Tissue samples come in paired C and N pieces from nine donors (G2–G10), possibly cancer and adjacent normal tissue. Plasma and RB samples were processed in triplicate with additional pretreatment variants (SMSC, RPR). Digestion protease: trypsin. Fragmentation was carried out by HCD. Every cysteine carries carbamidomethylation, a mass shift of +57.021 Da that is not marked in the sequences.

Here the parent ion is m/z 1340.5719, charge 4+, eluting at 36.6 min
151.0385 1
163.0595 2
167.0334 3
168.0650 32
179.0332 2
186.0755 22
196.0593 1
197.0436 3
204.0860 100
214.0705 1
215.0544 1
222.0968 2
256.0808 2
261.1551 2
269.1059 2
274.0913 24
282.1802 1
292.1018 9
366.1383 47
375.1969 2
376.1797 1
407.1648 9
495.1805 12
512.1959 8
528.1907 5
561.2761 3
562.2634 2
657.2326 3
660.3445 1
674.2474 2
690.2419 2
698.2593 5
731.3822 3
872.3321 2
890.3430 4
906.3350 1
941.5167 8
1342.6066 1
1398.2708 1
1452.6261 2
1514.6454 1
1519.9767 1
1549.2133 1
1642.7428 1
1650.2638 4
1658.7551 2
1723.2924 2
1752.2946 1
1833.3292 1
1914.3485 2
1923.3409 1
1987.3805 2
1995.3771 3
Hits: {"MHYDQSQPPYYN(+2262.81)VTAM(+15.99)NVPIAVWNGGK": 0.90}
PTMs: an N-glycan of composition HexNAc5Hex5Fuc1NeuAc1 on N12 and oxidation on M16
Molecular formula: C226H344N42O103S2
Calculated monoisotopic mass: 5358.2413 Da
Share of listed intensity explained: 80%
Bonds covered: 8 of 26
Precursor neutral mass: 5358.258 Da
Order taken from the database: M1-H2, Y3-Q7, P8-V18, P19-I20, G25-K27
Peaks accounted for: 204.09: ox HexNAc | 366.14: ox HexHexNAc | 168.07: ox HexNAc-2H2O | 274.09: ox NeuAc-H2O | 186.08: ox HexNAc-H2O | 292.10: ox NeuAc | 512.20: ox HexHexNAcFuc | 941.52: y9 | 528.19: ox Hex2HexNAc | 890.34: b7 | 1650.26: Y1^2+ | 561.28: y5 | 657.23: ox HexHexNAcNeuAc | 731.38: y7 | 261.16: y3 | 375.20: y4 | 269.11: b2 | 1723.29: Y1+Fuc^2+ | 872.33: b7-H2O | 282.18: int. PIA | 660.34: y6